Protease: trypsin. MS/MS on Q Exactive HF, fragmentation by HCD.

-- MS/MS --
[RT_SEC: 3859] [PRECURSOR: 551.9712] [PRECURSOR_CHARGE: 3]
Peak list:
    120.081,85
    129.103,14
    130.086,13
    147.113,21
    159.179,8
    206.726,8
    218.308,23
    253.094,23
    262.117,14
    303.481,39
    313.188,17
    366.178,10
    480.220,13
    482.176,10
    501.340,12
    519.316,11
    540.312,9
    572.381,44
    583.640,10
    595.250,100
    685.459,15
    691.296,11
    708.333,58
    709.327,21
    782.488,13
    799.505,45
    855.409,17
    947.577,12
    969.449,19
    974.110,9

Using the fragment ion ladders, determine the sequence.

Taking the precursor at m/z 551.9712 with its charge of 3+, we get a neutral mass of 1652.892 Da.

y series, read from the C-terminus, beginning at water plus a proton (19.018):
y1 147.113: +128.095 = K
y 501.340: +354.227 = a gap, left open
y 572.381: +71.041 = A
y 685.459: +113.078 = L/I
y 799.505: +114.046 = N
Final y -> MH+: 854.39 = a gap, left open

b-ion series, N-terminus onward, starting at 1.007 (a proton):
b2 253.094: +252.087 = maybe D + H; order not shown
b3 366.178: +113.084 = L/I
b4 480.220: +114.042 = N
b5 595.250: +115.030 = D
b6 708.333: +113.083 = L/I
b7 855.409: +147.076 = F
b8 969.449: +114.040 = N

What the steps support is {252.087}LNDLFNLA{354.227}K; they leave the rest open. Each L may be isoleucine.

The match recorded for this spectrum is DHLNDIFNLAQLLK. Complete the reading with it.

252.087 Da is DH, whose residues add up to 252.086.
354.227 Da is QLL, whose residues add up to 354.227.
Total: 1652.889 Da calculated, 1652.892 Da from the precursor.

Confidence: confident, 99%
Interpreted peaks: y1 +K at 147.11, y4 +QLL at 501.34, y5 +A at 572.38, y6 +L at 685.46, y7 +N at 799.51, b2 +DH at 253.09, b3 +L at 366.18, b4 +N at 480.22, b5 +D at 595.25, b6 +I at 708.33, b7 +F at 855.41, b8 +N at 969.45, y1-H2O at 129.10, y1-NH3 at 130.09, int. FN at 262.12, int. LAQ at 313.19, imm F at 120.08